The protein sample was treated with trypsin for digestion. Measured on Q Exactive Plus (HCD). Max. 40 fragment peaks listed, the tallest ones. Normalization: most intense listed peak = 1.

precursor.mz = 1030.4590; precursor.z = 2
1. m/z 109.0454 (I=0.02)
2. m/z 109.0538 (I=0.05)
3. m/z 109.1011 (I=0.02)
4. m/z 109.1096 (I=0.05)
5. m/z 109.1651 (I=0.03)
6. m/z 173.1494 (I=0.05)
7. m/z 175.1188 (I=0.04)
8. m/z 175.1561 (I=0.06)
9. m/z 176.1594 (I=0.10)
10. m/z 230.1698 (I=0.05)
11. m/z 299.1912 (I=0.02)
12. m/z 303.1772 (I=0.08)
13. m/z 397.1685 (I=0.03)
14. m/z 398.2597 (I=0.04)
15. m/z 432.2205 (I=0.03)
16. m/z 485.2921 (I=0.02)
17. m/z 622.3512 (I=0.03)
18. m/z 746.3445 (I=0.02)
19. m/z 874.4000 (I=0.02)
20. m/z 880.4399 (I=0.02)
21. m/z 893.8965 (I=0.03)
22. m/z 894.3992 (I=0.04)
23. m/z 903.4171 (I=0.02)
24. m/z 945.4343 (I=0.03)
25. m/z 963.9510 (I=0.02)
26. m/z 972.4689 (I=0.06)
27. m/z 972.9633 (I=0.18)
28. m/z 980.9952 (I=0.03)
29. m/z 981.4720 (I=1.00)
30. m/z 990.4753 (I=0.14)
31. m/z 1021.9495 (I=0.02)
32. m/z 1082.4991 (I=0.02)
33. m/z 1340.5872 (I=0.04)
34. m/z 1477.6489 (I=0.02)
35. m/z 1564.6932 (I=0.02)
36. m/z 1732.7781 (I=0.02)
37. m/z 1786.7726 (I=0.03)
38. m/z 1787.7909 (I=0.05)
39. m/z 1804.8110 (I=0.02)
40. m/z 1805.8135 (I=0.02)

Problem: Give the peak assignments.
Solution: 175.1188 -> y1 +R, 303.1772 -> y2 +Q, 432.2205 -> y3 +E, 746.3445 -> y6 +NAE, 874.4000 -> y7 +Q, 945.4343 -> y8 +A, 1082.4991 -> y9 +H, 1340.5872 -> y12 +GSN, 1477.6489 -> y13 +H, 1564.6932 -> y14 +S, 397.1685 -> b1 +(+229.16)-S(+79.97), 398.2597 -> b2-H3PO4, 485.2921 -> b3-H3PO4, 622.3512 -> b4-H3PO4, 880.4399 -> b7-H3PO4, 981.4720 -> prec-H3PO4^2, 1021.9495 -> prec-NH3^2, 230.1698 -> intact tag

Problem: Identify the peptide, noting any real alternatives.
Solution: {"(+229.16)-S(+79.97)VSHGSNHAQNAEEQR": "99%"}